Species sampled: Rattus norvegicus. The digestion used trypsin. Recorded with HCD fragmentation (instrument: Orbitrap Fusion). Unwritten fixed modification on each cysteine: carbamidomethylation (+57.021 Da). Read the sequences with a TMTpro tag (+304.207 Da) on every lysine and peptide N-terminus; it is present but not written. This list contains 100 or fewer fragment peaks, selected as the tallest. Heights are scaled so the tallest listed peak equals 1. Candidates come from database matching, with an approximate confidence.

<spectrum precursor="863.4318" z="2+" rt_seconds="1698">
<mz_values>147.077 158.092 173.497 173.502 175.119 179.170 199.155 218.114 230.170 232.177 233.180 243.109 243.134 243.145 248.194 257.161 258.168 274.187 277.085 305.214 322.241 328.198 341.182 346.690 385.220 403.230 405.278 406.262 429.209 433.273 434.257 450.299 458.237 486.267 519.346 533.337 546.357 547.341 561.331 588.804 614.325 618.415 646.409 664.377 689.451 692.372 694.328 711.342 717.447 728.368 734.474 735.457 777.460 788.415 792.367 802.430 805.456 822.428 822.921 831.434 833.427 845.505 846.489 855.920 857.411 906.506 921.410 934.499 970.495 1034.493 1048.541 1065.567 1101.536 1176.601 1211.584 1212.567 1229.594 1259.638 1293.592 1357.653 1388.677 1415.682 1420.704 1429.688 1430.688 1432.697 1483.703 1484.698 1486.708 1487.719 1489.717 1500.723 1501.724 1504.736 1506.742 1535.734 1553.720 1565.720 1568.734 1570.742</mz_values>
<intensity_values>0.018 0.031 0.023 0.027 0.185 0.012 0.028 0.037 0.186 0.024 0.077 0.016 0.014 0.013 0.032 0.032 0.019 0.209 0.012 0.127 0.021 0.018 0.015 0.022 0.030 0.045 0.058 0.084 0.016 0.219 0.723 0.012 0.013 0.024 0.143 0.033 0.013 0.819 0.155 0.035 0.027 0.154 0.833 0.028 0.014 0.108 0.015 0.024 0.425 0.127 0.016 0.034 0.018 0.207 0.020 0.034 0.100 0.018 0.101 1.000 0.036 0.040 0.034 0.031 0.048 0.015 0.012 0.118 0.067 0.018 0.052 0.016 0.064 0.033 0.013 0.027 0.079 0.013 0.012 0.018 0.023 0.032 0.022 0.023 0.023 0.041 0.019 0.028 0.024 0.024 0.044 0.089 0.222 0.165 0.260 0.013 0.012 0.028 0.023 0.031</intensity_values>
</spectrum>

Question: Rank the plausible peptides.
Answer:
  QQMLENQM[Oxidation]EVR: 99%

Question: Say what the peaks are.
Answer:
- y1 +R, 175.119
- y2 +V, 274.187
- y3 +E, 403.230
- y6 +NQM[Oxidation], 792.367
- y7 +E, 921.410
- y8 +L, 1034.493
- y10 +QM, 1293.592
- b1 +Q, 433.273
- b2 +Q, 561.331
- b3 +M, 692.372
- b4 +L, 805.456
- b5 +E, 934.499
- b6 +N, 1048.541
- b7 +Q, 1176.601
- y1-NH3, 158.092
- y2-NH3, 257.161
- y3-H2O, 385.220
- y4-CH4SO, 486.267
- y5-CH4SO, 614.325
- y6-CH4SO, 728.368
- y7-CH4SO, 857.411
- y8-CH4SO, 970.495
- y9-CH4SO, 1101.536
- y10-CH4SO, 1229.594
- b8-CH4SO, 1259.638
- b9-CH4SO, 1388.677
- a1, 405.278
- a2, 533.337
- a3, 664.377
- a4, 777.460
- a5, 906.506
- p-CH4SO 2+, 831.434
- whole tag, 305.214

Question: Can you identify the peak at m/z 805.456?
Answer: The peak at m/z 805.456 is b4: the first 4 residues (QQML), charge 1+.